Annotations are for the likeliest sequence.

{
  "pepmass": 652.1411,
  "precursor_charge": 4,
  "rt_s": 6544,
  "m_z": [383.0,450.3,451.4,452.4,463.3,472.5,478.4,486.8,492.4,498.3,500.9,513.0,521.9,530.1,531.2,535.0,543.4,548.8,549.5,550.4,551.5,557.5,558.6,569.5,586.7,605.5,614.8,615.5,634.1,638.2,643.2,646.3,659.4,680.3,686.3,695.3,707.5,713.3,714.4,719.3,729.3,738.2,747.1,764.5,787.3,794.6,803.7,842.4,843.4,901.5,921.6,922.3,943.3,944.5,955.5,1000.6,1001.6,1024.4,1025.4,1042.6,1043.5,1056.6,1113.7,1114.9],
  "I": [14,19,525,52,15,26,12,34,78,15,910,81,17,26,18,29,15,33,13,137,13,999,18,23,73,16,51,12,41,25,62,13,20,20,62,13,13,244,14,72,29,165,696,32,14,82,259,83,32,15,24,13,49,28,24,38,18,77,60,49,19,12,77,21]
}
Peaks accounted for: 451.4 = y(1) +K[TMTpro]; 550.4 = y(2) +V; 764.5 = y(4) +LT; 747.1 = y(10)++; 803.7 = y(11)++ +I; 659.4 = b(3) +[TMTpro]-LIQ; 1000.6 = b(6) +QNV; 500.9 = b(6)++; 1113.7 = b(7) +I; 557.5 = b(7)++; 921.6 = b(13)++; 738.2 = y(10)-H2O++; 794.6 = y(11)-H2O++; 452.4 = y(1) isotope; 551.5 = y(2) isotope; 1001.6 = b(6) isotope; 1114.9 = b(7) isotope
What it could be:
- [TMTpro]-LIQQNVIPPFC[Carbamidomethyl]NLLTVK[TMTpro] (99%)
PTMs: a TMTpro tag on the N-terminus, carbamidomethylation on C11 and a TMTpro tag on K17
Protein: Importin subunit alpha-3 (KPNA4, O00629)
Precursor neutral mass: 2604.535 Da
Specificity: one end was not made by the enzyme

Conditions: The specimen is from Homo sapiens. The study maps ERK-dependent protein and phosphosite changes in KRAS mutant pancreatic cancer cell lines treated with the selective ERK1/2 inhibitor SCH772984 or DMSO for 1 and 24 h. Each cell line forms one TMTpro 16-plex set (quadruplicates per condition and time), fractionated by high-pH reversed phase and analysed for global proteome and Fe-NTA/TiO2-enriched phosphoproteome. Sample details: material: cultured cells; health: pancreatic ductal adenocarcinoma (KRAS mutant); extract: total peptides (global proteome); multiplexed conditions: SCH772984 1 uM vs vehicle (DMSO), 1 h and 24 h; fraction: 16. The peptides result from digestion with trypsin. MS/MS on Orbitrap Fusion Lumos, fragmentation by CID. Fragments were measured at unit resolution, so match them within 0.5 m/z.